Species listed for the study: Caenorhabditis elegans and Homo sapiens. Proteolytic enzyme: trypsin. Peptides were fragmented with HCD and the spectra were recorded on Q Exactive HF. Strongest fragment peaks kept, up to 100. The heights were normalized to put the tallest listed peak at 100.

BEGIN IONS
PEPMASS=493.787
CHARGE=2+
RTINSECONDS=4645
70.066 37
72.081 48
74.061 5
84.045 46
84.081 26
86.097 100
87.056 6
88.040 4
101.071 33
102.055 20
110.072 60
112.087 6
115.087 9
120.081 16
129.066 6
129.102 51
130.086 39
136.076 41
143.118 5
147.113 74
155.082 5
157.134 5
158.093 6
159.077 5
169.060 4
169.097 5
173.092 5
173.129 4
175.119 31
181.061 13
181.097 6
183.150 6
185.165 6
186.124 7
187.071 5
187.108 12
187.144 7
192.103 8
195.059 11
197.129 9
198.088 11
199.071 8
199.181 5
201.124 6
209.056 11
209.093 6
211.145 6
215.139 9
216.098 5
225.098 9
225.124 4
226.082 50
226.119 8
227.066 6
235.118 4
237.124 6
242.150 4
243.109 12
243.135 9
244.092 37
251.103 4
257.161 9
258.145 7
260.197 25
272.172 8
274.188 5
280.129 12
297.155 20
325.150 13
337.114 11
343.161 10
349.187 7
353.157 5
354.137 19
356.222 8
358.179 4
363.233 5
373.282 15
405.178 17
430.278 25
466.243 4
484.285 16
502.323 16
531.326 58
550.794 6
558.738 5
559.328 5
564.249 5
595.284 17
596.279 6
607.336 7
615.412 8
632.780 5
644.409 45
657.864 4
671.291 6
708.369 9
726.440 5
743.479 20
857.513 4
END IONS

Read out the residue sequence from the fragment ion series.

The uncharged mass of the precursor at m/z 493.787 (2+) is 985.559 Da.

y series, C-terminal end first, starting from the mass of water plus a proton (19.018):
y1 175.119: +156.101 = R
y2 274.188: +99.069 = V
y? 430.278: +156.090 = maybe R, or G + V; order not shown
y? 531.326: +101.048 = T
y? 644.409: +113.083 = L/I
y? 743.479: +99.070 = V
y? 857.513: +114.034 = N
MH+ minus the last y ion: 129.05 = E

b series, read from the N-terminus, starting from a proton (1.007):
b2 244.092: +243.085 = maybe D + Q, or E + N, or G + W; order not shown
b3 343.161: +99.069 = V

From these steps alone: ENVLT(156.090 Da)VR. L = Leu or Ile.

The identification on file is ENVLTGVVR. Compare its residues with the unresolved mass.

GV accounts for the 156.090 gap (calc. 156.090).
The peptide's calculated mass is 985.556 Da.

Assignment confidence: almost certain
Interpreted peaks:
- imm. L/I, 86.10
- y(5), 531.33
- b(2)-18, 226.08
- imm. V, 72.08
- imm. E-18, 84.05
- y(6), 644.41
- b(2), 244.09
- y(1), 175.12
- y(4), 430.28
- y(7), 743.48
- a(1), 102.06
- b(3)-18, 325.15
- b(3), 343.16
- y(2)-17, 257.16
- internal TGV, 258.15
- imm. N, 87.06
- imm. R-17, 112.09
- y(1)-17, 158.09
- b(2)-17, 227.07
- imm. T, 74.06
- a(2), 216.10
- y(2), 274.19
- y(8), 857.51